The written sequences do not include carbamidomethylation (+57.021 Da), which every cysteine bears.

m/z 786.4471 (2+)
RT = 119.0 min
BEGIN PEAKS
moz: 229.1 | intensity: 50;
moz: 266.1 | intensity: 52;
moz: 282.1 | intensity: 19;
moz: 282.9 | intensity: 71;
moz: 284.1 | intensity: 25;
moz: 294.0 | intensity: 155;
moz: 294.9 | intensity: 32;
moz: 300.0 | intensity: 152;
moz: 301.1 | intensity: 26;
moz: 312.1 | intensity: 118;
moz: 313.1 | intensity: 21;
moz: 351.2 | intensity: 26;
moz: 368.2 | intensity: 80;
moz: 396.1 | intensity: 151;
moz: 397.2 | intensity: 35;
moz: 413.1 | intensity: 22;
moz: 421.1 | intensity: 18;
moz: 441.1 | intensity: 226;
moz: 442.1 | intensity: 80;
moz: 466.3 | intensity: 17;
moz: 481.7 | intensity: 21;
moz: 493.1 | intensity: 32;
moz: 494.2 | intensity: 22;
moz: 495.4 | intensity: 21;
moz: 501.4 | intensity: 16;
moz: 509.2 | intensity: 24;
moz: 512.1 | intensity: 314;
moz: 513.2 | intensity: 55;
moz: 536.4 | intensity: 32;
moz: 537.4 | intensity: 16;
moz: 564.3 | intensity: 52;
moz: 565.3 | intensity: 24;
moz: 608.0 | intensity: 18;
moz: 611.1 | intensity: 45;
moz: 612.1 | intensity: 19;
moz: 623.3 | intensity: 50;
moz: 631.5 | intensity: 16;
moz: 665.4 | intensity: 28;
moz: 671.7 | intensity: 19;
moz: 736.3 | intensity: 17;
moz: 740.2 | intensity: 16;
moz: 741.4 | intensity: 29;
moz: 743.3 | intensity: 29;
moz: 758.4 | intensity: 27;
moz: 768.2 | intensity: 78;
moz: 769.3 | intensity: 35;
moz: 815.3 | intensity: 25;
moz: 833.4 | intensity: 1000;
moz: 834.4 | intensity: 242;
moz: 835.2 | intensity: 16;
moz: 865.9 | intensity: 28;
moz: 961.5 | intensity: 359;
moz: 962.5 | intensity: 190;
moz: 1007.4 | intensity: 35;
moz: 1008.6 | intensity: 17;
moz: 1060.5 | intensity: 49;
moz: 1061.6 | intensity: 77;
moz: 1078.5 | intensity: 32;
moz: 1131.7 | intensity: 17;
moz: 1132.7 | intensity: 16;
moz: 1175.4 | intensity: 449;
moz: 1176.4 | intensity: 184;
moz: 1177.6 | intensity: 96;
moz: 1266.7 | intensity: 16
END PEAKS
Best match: (-17.03)-QTVEAVKPLSFTLR (very strong)
Mods: cyclisation to pyroglutamate on the N-terminus
Monoisotopic mass: 1570.8719 Da
Mass error: +4.9 ppm
Intensity explained: 56%
Cleavages seen: 6 of 13
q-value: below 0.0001
Protein match: Putrescine export system ATP-binding protein SapF (sapF, P0AAH8)
Residues: 25-38
Species: Escherichia coli
Measured neutral mass: 1570.880 Da
Stretches of unproven order: Q1-V3, P8-L9, S10-R14
Marked peaks:
294.0  b3-H2O
312.1  b3
413.1  a4
441.1  b4
442.1  b4 isotope
512.1  b5
513.2  b5 isotope
611.1  b6
612.1  b6 isotope
623.3  y5
815.3  y7-H2O
833.4  y7
834.4  y7 isotope
961.5  y8
962.5  y8 isotope
1060.5  y9

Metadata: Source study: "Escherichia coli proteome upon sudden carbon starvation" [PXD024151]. In terms of species, the sample is from Escherichia coli. Sample conditions: material: cells. Proteins were cut into peptides with trypsin. The fragmentation method was CID, and the measurements were made on LTQ Orbitrap Elite. Expect fragment mass errors of up to 0.5 m/z.